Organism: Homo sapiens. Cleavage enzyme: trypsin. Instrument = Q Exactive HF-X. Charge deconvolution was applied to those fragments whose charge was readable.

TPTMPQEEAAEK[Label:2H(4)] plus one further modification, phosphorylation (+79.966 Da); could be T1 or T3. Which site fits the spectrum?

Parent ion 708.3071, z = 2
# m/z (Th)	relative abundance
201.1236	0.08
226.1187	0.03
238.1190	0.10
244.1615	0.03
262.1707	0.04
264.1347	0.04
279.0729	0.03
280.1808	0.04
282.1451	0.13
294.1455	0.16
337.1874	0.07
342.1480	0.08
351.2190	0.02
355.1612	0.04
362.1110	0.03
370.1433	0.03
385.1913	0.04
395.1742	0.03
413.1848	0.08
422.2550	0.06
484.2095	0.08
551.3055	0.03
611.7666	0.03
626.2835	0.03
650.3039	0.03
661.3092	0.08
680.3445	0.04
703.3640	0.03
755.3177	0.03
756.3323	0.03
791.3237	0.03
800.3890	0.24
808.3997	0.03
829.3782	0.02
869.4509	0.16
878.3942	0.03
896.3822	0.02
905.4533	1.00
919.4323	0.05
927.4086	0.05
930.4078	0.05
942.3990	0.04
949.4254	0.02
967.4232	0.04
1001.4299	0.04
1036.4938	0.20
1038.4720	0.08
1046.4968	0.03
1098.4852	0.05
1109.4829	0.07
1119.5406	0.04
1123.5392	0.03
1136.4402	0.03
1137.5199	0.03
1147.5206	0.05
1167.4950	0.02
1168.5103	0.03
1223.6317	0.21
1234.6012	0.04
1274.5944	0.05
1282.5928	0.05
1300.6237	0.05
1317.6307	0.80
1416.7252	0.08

Localized to T1: T[Phospho]PTMPQEEAAEK[Label:2H(4)]. Fits T1, not T3: b2 at 279.0729 and y11 at 1234.6012.

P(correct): 99%
Assignments:
262.1707,y2-18
279.0729,b2
280.1808,y2
282.1451,b3-98
351.2190,y3
355.1612,int. PQE
362.1110,b3-18
413.1848,b4-98
422.2550,y4
484.2095,int. PQEE
551.3055,y5
626.2835,int. PQEEAA
680.3445,y6
808.3997,y7
896.3822,b8-98
905.4533,y8
967.4232,b9-98
1036.4938,y9
1038.4720,b10-98
1119.5406,y10-18
1136.4402,b10
1167.4950,b11-98
1168.5103,b11-98 M+1
1234.6012,y11